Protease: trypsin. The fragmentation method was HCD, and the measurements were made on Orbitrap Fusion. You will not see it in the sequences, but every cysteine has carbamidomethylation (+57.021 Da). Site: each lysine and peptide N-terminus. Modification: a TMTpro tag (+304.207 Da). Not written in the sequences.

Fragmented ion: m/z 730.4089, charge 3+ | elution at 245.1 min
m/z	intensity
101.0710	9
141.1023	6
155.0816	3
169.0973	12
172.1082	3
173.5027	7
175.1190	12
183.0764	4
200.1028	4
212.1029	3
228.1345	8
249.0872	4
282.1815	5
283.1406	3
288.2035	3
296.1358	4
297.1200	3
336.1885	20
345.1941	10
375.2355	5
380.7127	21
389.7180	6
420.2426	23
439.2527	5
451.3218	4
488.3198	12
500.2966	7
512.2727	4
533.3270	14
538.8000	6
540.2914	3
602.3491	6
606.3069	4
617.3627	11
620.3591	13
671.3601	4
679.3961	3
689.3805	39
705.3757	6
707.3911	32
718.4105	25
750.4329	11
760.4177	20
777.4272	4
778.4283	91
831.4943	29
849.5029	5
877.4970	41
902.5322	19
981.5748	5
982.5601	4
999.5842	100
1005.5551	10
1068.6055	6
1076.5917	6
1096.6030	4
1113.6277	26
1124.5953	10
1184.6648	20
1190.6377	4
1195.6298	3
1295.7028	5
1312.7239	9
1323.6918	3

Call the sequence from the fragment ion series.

The 3+ precursor ion, m/z 730.4089, has neutral mass 2188.205 Da.

Stepping through the y ions from the C-terminus, beginning from water plus a proton (19.018):
y1 175.1190: +156.1012 = R
y2 288.2035: +113.0845 = L/I
y3 375.2355: +87.0320 = S
y4 488.3198: +113.0843 = L/I
y5 617.3627: +129.0429 = E
y6 718.4105: +101.0478 = T
y7 831.4943: +113.0838 = L/I
y8 902.5322: +71.0379 = A
y9 999.5842: +97.0520 = P
y10 1113.6277: +114.0435 = N
y11 1184.6648: +71.0371 = A
y12 1312.7239: +128.0591 = Q
Taking the last y ion from MH+ leaves 876.49 = a gap, not read here

Starting from a proton (1.007), the b series reads from the N-terminus:
b1 420.2426: +419.2353 = D with the terminal +304.21
b2 533.3270: +113.0844 = L/I
b3 620.3591: +87.0321 = S
b4 707.3911: +87.0320 = S
b5 778.4283: +71.0372 = A
b6 877.4970: +99.0687 = V
b7 1005.5551: +128.0581 = Q
b8 1076.5917: +71.0366 = A
b9 1190.6377: +114.0460 = N

For the matched peptide, DISSAVQANPALTELSLR, the calculated mass is 2188.202 Da. Caveat: nothing in these steps tells L from I.

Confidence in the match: near certain, 99%
Identified fragments: 101.0710 is imm(Q) | 141.1023 is int PA-CO | 169.0973 is int PA | 172.1082 is int QA-CO | 175.1190 is y1 | 200.1028 is int QA | 212.1029 is int NP | 228.1345 is int VQ | 282.1815 is int PAL | 283.1406 is int ANP | 288.2035 is y2 | 375.2355 is y3 | 420.2426 is b1 | 488.3198 is y4 | 500.2966 is y9++ | 512.2727 is int PALTE | 533.3270 is b2 | 602.3491 is b3-H2O | 617.3627 is y5 | 620.3591 is b3 | 679.3961 is a4 | 689.3805 is b4-H2O | 707.3911 is b4 | 718.4105 is y6 | 750.4329 is a5 | 760.4177 is b5-H2O | 778.4283 is b5 | 831.4943 is y7 | 849.5029 is a6 | 877.4970 is b6 | 902.5322 is y8 | 981.5748 is y9-H2O | 982.5601 is y9-NH3 | 999.5842 is y9 | 1005.5551 is b7 | 1076.5917 is b8 | 1096.6030 is y10-NH3 | 1113.6277 is y10 | 1184.6648 is y11 | 1190.6377 is b9 | 1295.7028 is y12-NH3 | 1312.7239 is y12